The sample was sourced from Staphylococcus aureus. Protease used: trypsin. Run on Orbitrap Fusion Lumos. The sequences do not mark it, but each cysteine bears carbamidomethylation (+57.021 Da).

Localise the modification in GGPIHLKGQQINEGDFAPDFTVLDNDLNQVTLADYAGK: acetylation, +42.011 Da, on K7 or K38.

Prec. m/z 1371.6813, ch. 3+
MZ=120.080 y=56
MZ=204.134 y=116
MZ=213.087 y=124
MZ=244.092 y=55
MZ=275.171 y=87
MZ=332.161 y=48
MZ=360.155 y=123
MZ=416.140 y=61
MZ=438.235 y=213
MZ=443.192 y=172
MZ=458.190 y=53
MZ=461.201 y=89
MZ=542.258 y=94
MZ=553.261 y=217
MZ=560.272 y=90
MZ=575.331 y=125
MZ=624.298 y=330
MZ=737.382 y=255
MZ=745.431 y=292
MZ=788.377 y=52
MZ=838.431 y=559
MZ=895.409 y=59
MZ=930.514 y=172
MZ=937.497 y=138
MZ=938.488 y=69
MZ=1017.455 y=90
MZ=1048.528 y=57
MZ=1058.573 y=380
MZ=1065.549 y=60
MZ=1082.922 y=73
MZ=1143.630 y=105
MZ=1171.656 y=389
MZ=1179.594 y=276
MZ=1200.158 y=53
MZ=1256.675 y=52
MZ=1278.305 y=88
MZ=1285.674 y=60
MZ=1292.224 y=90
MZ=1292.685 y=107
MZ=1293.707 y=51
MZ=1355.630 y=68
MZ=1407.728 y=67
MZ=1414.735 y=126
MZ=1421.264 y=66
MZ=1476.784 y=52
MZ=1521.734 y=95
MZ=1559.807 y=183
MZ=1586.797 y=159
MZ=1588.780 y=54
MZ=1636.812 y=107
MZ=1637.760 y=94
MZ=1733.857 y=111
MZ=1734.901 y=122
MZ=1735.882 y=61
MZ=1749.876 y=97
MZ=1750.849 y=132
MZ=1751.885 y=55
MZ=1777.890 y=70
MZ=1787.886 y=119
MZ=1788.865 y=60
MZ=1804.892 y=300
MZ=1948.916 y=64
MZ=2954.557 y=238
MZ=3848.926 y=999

The signal assigned to y8 at 838.431, b10 at 1058.573 and b11 at 1171.656 is compatible with K7 and not with K38. It sits on K7: GGPIHLK[Acetyl]GQQINEGDFAPDFTVLDNDLNQVTLADYAGK.

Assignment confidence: 90%
Fragment matches: 838.431 (y8), 1171.656 (b11), 1058.573 (b10), 624.298 (y6), 1804.892 (b17), 745.431 (b7), 1179.594 (y11), 737.382 (y7), 553.261 (y5), 438.235 (y4), 930.514 (b9), 1586.797 (b15), 937.497 (y9), 1414.735 (b13), 575.331 (b6), 213.087 (internal PD), 360.155 (internal PDF), 1787.886 (b17-NH3), 204.134 (y2), 1733.857 (b16), 1292.685 (y12), 1749.876 (y16), 560.272 (internal PDFTV), 461.201 (internal PDFT), 275.171 (y3), 416.140 (internal NEGD), 1065.549 (y10), 1048.528 (y10-NH3), 120.080 (immonium F), 244.092 (internal NE), 1588.780 (b29++), 458.190 (internal LDND)